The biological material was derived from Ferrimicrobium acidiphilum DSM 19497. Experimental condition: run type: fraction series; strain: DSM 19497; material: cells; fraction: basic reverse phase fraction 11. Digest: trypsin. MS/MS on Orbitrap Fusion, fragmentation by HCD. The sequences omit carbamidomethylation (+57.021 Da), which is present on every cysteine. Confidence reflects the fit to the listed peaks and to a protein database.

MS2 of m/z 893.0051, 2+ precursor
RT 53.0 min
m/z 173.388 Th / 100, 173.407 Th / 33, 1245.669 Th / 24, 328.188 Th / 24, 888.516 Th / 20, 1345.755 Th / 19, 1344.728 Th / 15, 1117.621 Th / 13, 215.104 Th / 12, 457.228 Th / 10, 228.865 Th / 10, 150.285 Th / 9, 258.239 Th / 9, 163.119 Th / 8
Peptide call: DVILVEDIIESGLTLR, probability 90%
Elemental formula: C79H137N19O27
Precursor error: +1.4 ppm
Explained intensity: 34%
Bond coverage: 5 of 15
Measured neutral mass: 1783.996 Da
Assigned peaks: 888.516: y8; 1245.669: y11 +EDI; 1344.728: y12 +V; 215.104: b2 +DV; 328.188: b3 +I; 457.228: internal-LVED